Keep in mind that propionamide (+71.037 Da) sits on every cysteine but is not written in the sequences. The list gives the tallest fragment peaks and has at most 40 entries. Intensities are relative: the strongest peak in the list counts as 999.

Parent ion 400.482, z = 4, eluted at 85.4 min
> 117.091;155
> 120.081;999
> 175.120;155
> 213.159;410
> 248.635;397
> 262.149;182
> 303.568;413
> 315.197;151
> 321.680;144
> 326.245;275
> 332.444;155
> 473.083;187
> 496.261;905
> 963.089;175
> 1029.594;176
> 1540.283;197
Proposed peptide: VLLLEQFFLPHSR [0.90]
Mods: none
Molecular formula: C77H119N19O18
Theoretical neutral mass: 1597.8980 Da
Intensity explained: 65%
Bonds covered: 5 of 12
Species: Bos taurus
Precursor neutral mass: 1597.899 Da
Order not fixed by the main ion series: V1-L2, L4-L9, P10-H11
Assigned peaks: 175.12 -> y1 | 262.15 -> y2 | 496.26 -> y4 | 248.64 -> y4²⁺ | 213.16 -> b2 | 326.25 -> b3 | 120.08 -> imm(F)

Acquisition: Sample origin: Bos taurus. The sample: strain: German Holstein; material: kidney cortex and medulla; medium: total mixed ration, 15% crude protein. The sample was digested using trypsin. The peptides were measured on Q Exactive HF.